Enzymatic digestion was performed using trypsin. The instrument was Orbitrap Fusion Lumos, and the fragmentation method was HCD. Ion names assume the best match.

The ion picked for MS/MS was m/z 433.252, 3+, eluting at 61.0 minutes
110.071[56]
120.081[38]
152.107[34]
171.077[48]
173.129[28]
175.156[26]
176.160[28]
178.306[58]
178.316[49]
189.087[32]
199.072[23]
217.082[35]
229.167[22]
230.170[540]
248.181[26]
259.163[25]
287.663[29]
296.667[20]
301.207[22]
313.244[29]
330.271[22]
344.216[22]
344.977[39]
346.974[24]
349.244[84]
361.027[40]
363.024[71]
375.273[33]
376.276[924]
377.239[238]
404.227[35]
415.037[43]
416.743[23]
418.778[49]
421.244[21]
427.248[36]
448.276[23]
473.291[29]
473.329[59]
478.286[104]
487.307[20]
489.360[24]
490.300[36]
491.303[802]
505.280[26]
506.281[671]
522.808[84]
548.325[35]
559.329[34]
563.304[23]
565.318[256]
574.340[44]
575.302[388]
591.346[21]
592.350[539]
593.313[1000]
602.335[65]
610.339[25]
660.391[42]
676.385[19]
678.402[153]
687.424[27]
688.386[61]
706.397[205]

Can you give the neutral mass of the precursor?
Computed: 1296.734 Da. Method: (m/z − 1.00728) × 3.

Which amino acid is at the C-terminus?
It is lysine (K).

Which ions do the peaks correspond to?
376.276 = y1; 491.303 = y2; 592.350 = y3; 377.239 = b1; 506.281 = b2; 593.313 = b3; 706.397 = b4; 473.291 = y2-18; 574.340 = y3-18; 687.424 = y4-18; 344.216 = y4-18^2; 575.302 = b3-18; 688.386 = b4-18; 349.244 = a1; 478.286 = a2; 565.318 = a3; 678.402 = a4; 427.248 = parent-18^3; 189.087 = ES-28 internal; 199.072 = ES-18 internal; 217.082 = ES internal; 120.081 = Imm-F; 230.170 = whole tag

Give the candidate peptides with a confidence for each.
(tmt)-FESLTDK(tmt)
Estimated confidence: 99%